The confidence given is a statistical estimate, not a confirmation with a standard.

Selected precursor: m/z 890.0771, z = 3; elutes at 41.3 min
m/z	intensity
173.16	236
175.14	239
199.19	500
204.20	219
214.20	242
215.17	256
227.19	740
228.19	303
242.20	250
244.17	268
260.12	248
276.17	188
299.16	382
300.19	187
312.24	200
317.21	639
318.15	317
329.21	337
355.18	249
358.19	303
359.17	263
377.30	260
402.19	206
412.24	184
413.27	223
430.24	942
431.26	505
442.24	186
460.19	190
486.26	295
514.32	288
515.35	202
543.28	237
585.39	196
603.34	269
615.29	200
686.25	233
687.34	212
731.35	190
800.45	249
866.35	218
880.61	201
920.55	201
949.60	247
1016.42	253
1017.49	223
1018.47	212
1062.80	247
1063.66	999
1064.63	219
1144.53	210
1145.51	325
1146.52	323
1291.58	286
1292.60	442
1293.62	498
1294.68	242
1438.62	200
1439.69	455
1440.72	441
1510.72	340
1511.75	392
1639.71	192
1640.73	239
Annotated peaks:
y1: 175.14
y2: 276.17
y3: 377.30
y4: 514.32
y5: 585.39
y9: 1018.47
y11: 1293.62
y13: 1511.75
y14: 1640.73
y18++: 1063.66
b3: 317.21
b4: 430.24
b5: 543.28
b11++: 615.29
b3-H2O: 299.16
b4-H2O: 412.24
b4-NH3: 413.27
y11 M+1: 1294.68
Ranking:
#1 TSQLIPEMQEAFFQCQVCAHTTR: good
Chemical formula: C114H178N32O36S3; Explained intensity: 34%; From protein: DNA replication licensing factor MCM4 (Mcm4, P49717); Residues: 291-313; Measured neutral mass: 2667.209 Da

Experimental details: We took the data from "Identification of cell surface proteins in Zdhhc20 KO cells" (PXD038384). The analysed material came from Mus musculus. Digestion of the proteins employed trypsin. Spectra from Orbitrap Fusion Lumos, fragmentation method HCD. Fragment m/z values are accurate only to about 0.5.